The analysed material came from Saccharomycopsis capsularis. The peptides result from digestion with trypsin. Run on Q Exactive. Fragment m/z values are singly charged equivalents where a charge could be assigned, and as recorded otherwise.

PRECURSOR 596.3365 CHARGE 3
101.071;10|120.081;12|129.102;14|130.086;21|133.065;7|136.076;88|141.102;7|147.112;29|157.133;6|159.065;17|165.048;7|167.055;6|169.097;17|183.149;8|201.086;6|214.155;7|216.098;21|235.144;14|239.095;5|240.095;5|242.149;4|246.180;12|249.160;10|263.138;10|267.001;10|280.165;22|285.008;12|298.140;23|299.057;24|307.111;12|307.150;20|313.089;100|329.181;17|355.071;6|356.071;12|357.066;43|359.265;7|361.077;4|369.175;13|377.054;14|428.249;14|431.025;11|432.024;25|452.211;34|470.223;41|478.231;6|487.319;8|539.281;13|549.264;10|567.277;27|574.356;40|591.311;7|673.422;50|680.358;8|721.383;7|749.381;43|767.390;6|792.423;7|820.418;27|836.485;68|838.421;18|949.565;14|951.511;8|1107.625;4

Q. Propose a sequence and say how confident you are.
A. PAEATPLSALYVSQLVK - near certain, 99%

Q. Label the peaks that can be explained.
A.
mz,ion
147.112,y1 +K
246.180,y2 +V
359.265,y3 +L
487.319,y4 +Q
574.356,y5 +S
673.422,y6 +V
836.485,y7 +Y
949.565,y8 +L
1107.625,y10 +SA
169.097,b2 +PA
298.140,b3 +E
369.175,b4 +A
470.223,b5 +T
567.277,b6 +P
680.358,b7 +L
767.390,b8 +S
838.421,b9 +A
951.511,b10 +L
129.102,y1-H2O
130.086,y1-NH3
452.211,b5-H2O
549.264,b6-H2O
749.381,b8-H2O
820.418,b9-H2O
141.102,a2
539.281,a6
201.086,internal AE
214.155,internal QL-CO
216.098,internal SQ
235.144,internal YV-CO
242.149,internal QL
263.138,internal YV
329.181,internal SQL
428.249,internal VSQL
478.231,internal YVSQ
101.071,Imm-Q
136.076,Imm-Y